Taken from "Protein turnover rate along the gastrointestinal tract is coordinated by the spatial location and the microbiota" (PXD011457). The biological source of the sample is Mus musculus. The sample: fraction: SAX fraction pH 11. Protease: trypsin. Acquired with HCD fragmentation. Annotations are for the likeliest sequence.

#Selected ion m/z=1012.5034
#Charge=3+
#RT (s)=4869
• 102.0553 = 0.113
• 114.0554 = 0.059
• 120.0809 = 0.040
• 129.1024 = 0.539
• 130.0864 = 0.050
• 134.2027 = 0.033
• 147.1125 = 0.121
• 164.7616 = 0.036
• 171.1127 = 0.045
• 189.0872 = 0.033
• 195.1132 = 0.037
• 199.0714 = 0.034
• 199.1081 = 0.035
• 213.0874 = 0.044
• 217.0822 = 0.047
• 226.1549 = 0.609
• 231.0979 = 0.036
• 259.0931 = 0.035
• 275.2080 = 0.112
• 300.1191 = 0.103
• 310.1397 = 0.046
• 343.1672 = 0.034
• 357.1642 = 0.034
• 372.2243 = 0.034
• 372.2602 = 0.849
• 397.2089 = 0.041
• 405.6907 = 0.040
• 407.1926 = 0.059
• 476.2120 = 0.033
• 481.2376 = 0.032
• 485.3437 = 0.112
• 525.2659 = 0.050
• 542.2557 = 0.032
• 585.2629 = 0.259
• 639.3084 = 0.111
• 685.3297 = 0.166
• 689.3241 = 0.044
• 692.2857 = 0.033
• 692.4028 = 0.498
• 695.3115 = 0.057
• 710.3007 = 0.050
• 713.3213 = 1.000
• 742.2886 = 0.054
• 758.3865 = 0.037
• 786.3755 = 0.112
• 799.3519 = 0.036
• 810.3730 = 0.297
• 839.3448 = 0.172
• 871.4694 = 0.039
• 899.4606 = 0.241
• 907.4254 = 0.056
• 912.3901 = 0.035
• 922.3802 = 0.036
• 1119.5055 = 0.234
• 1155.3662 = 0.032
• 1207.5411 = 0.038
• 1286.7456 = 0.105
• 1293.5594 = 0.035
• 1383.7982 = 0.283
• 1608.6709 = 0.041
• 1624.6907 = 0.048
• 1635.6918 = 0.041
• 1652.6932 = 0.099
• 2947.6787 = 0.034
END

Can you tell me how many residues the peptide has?
Peptide length = 27 residues.

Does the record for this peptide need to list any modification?
Yes, this peptide has acetylation on the N-terminus.

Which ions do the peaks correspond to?
147.11 → y1 +K
275.21 → y2 +K
372.26 → y3 +P
485.34 → y4 +I
1286.75 → y11
1383.80 → y12 +P
692.40 → y12^2
114.06 → b1 +(+42.01)-A
300.12 → b3 +EG
585.26 → b5 +ER
713.32 → b6 +Q
357.16 → b6^2
810.37 → b7 +P
405.69 → b7^2
907.43 → b8 +P
1119.51 → b10 +PD
1293.56 → b12 +SS
1652.69 → b15 +EET
129.10 → y1-H2O
130.09 → y1-NH3
695.31 → b6-H2O
685.33 → a6
171.11 → int TP-CO
189.09 → int SE-CO
195.11 → int PP
199.07 → int SE-H2O
199.11 → int TP
213.09 → int PD
217.08 → int SE
226.15 → int PK
231.10 → int ET
259.09 → int EE
310.14 → int PPD
397.21 → int TPPT
407.19 → int PPPD
525.27 → int PPTTQ
542.26 → int PTTQN
639.31 → int PPTTQN
689.32 → int PTTQNF
102.06 → Imm-E
120.08 → Imm-F

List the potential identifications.
(+42.01)-AEGERQPPPDSSEETPPTTQNFIIPKK
Match probability: 0.99